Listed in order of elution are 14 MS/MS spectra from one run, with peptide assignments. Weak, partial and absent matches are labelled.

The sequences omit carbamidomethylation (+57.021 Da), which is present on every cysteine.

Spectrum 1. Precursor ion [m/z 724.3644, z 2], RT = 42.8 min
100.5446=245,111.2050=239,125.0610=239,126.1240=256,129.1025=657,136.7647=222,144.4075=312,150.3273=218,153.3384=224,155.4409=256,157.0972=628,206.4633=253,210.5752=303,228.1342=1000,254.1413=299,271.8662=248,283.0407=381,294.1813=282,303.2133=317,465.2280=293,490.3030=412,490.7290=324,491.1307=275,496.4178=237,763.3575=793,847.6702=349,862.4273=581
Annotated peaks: y(2) (303.2133), y(6) (763.3575), y(7) (862.4273), b(2) (157.0972), b(3) (228.1342), a(2) (129.1025)
Rank 1: GVAINMVTEDDKR - good

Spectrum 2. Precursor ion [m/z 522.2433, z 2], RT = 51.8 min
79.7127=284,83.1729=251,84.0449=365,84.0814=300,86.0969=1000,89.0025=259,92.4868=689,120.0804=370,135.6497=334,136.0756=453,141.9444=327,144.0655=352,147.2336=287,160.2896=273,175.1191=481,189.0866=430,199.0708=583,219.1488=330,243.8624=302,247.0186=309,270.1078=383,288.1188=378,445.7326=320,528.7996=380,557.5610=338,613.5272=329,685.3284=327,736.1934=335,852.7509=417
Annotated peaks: y(1) (175.1191), y(5) (685.3284), b(3) (288.1188), b(2)-18 (199.0708), b(3)-18 (270.1078), a(2) (189.0866), imm(E-18) (84.0449), imm(F) (120.0804), imm(Y) (136.0756)
Rank 1: DTAAYFAER - good

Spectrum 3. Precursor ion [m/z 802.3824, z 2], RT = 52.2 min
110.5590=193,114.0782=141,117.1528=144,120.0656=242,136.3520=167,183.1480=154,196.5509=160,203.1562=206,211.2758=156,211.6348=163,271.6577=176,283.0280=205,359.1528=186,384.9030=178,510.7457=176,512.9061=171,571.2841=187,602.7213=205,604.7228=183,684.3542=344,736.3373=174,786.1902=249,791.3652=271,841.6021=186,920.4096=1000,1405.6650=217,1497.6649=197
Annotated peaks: y(10) (920.4096), b(6) (684.3542)
Rank 1: TTNRNPGGGGNSTQSR - tentative

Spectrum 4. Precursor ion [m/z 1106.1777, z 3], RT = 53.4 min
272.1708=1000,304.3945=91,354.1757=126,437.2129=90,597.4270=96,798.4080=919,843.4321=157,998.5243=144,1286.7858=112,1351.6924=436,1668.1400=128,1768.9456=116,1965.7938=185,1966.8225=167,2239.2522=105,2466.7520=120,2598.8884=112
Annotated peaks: y(2) (272.1708), y(7) (798.4080), y(9) (998.5243), y(13) (1351.6924), internal PGAQ (354.1757)
Rank 1: CGTASRPVSVETCNSQACPGAQTVPSVQDPR - tentative

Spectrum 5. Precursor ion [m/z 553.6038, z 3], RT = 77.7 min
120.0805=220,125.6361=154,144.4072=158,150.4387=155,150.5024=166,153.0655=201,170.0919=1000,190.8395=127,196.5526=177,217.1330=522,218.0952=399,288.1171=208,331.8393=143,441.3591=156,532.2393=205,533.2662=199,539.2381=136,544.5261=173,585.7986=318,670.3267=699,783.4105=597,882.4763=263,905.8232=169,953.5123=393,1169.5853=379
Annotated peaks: y(4) (533.2662), y(5) (670.3267), y(6) (783.4105), y(7) (882.4763), y(8) (953.5123), y(10) (1169.5853), a(2) (218.0952), internal TDA (288.1171), internal PFTDA (532.2393), imm(F) (120.0805)
Rank 1: NMPFTDAVIHETQR - good

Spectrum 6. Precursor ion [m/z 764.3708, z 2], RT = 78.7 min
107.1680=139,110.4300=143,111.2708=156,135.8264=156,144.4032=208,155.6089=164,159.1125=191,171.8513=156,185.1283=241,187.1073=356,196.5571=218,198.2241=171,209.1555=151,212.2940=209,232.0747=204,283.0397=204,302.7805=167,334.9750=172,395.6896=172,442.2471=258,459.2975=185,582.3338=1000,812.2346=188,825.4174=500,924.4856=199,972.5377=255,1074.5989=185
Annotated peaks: y(5) (582.3338), y(7) (825.4174), y(8) (924.4856), b(2) (187.1073), a(2) (159.1125)
Rank 1: SVACWVQDPVNPR - good

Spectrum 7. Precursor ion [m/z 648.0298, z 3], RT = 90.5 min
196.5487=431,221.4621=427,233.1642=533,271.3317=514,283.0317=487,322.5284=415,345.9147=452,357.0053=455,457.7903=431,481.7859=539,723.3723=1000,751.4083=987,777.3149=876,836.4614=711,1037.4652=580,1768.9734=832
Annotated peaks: y(6) (751.4083), b(6) (723.3723), b(7) (836.4614)
Rank 1: (+42.01)-ARPEQVLLLEPQHELK - tentative

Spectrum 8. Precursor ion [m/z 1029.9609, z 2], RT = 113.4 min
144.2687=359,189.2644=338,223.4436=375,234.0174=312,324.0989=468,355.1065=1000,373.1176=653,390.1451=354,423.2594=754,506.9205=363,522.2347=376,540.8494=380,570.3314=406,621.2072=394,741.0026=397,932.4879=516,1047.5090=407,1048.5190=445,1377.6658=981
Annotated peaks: y(3) (423.2594), y(4) (570.3314), y(7) (932.4879), y(8) (1047.5090), y(12) (1377.6658), b(3) (390.1451), b(3)-17 (373.1176), internal CY (324.0989), y(8) M+1 (1048.5190)
Rank 1: QTCYEGSSVDSFQFYLK - good

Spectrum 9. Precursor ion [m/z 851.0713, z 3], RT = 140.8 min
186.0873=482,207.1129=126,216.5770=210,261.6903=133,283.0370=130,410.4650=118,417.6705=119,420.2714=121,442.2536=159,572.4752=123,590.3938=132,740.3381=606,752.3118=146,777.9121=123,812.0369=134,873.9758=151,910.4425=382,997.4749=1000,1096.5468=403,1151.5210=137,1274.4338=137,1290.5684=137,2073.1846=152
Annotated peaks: y(6) (740.3381), y(8) (910.4425), y(9) (997.4749), y(10) (1096.5468), b(2) (186.0873)
Rank 1: NADGAWEVHGIASFVSGLGCNYVK - tentative

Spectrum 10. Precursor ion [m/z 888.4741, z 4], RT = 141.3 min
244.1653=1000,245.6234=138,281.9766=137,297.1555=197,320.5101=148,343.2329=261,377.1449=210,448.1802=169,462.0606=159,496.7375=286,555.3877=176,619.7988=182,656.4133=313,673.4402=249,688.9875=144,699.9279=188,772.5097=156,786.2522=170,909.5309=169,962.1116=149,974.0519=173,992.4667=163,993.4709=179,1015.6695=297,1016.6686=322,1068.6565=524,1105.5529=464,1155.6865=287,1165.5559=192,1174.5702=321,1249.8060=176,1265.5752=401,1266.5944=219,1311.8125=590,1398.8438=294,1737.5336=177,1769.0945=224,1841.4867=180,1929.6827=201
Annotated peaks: y(2) (244.1653), y(3) (343.2329), y(5) (555.3877), y(9) (1015.6695), y(12) (1311.8125), y(12)^2 (656.4133), y(13) (1398.8438), y(13)^2 (699.9279), internal PQA (297.1555), internal FND (377.1449), internal AFND (448.1802), internal PIHILV (673.4402), y(9) M+1 (1016.6686)
Rank 1: EIPATLIHEDDLCVAFNDVSPQAPIHILVVPK - tentative

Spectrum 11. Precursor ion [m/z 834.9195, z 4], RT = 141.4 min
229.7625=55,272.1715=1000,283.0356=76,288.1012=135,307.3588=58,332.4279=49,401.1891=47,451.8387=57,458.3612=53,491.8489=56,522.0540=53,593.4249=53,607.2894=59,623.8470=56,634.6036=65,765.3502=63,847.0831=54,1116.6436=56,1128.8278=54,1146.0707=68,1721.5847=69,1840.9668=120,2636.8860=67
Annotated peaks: y(2) (272.1715), y(5) (607.2894), y(7) (765.3502), b(2) (288.1012), b(3) (401.1891)
Rank 1: (+42.01)-MNLTAENHCIPLSDGNRIPLLGLGTYGDPR - tentative

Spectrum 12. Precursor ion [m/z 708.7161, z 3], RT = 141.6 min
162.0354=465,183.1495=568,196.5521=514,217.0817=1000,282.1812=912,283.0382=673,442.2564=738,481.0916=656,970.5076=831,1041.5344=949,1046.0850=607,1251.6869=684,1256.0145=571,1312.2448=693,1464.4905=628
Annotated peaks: y(10) (1041.5344), y(12) (1251.6869), b(9) (970.5076), internal PLA (282.1812)
Rank 1: ETSLSELLPLAFSPAHLGKN - tentative

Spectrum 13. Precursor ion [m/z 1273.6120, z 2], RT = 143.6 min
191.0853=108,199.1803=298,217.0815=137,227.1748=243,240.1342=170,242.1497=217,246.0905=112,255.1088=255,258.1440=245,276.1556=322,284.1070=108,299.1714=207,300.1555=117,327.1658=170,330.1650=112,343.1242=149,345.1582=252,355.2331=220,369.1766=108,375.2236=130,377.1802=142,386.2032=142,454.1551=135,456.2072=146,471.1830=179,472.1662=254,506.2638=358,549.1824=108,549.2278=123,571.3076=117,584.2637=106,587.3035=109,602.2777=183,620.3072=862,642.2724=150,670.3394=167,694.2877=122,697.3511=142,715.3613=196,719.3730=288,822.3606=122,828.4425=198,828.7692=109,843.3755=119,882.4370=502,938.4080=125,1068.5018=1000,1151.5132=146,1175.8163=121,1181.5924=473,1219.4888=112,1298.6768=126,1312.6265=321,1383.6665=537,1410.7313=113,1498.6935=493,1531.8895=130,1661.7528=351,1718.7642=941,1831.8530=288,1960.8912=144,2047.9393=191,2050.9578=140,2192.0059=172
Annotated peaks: y(2) (276.1556), y(3) (375.2236), y(4) (506.2638), y(5) (620.3072), y(6) (719.3730), y(7) (882.4370), y(9) (1068.5018), y(10) (1181.5924), y(11) (1312.6265), y(12) (1383.6665), y(13) (1498.6935), y(14) (1661.7528), y(15) (1718.7642), y(16) (1831.8530), y(17) (1960.8912), y(18) (2047.9393), y(20) (2192.0059), b(2) (227.1748), b(3) (355.2331), b(7) (715.3613), b(8) (828.4425), y(2)-18 (258.1440), y(21)-18^2 (1151.5132), b(7)-18 (697.3511), a(2) (199.1803), internal SE (217.0815), internal LQ (242.1497), internal NM (246.0905), internal LQG (299.1714), internal ELG (300.1555), internal SEL (330.1650), internal VNM (345.1582), internal YVN (377.1802), internal LQGS (386.2032)
Rank 1: ILQGSSELGYDAMLGEYVNMVEK - firm

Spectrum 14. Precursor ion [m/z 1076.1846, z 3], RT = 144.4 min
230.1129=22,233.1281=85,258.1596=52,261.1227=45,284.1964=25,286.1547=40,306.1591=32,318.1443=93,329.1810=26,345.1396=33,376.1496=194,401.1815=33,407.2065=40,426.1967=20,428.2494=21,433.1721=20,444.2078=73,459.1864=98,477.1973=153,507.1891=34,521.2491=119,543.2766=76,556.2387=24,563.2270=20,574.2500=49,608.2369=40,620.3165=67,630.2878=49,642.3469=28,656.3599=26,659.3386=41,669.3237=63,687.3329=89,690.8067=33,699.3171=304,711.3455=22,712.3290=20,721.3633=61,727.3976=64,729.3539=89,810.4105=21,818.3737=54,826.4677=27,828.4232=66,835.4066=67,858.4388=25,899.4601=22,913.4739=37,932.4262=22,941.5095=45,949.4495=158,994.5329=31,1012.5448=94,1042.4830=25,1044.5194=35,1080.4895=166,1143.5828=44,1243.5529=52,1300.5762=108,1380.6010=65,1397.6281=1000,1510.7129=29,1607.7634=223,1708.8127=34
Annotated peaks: y(2) (306.1591), y(3) (407.2065), y(4) (521.2491), y(5) (620.3165), y(6) (721.3633), y(7) (835.4066), y(8) (949.4495), y(9) (1080.4895), y(10) (1243.5529), y(11) (1300.5762), y(12) (1397.6281), y(12)^2 (699.3171), y(13) (1510.7129), y(14) (1607.7634), y(15) (1708.8127), y(18)^2 (1042.4830), b(2) (286.1547), b(3) (401.1815), b(5) (630.2878), b(6) (729.3539), b(7) (828.4232), b(8) (941.5095), b(9) (1012.5448), b(10) (1143.5828), y(7)-17 (818.3737), y(8)-17 (932.4262), y(12)-17 (1380.6010), y(12)-17^2 (690.8067), b(6)-18 (711.3455), b(6)-17 (712.3290), b(7)-18 (810.4105), b(9)-18 (994.5329), a(2) (258.1596), internal TQ (230.1129), internal PY-28 (233.1281), internal PY (261.1227), internal VLA (284.1964), internal PGY (318.1443), internal TQV (329.1810), internal DTQ (345.1396), internal PYD (376.1496), internal TQVV (428.2494), internal VDTQ (444.2078), internal PYDT (477.1973), internal MPYD (507.1891), internal PGYMN (563.2270), internal PYDTP (574.2500), internal PYDTPI (687.3329)
Rank 1: WVDTQVVLAMPYDTPIPGYMNNTVNTMR - firm

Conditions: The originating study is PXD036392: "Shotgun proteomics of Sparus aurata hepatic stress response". Organism(s): Sparus aurata. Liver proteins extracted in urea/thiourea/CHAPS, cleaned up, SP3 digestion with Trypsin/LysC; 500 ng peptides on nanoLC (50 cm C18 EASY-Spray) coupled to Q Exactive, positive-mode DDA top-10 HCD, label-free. Experimental condition: material: liver; trial: net handling; time: 45 days. The protease used was trypsin. Analysis was carried out on Q Exactive.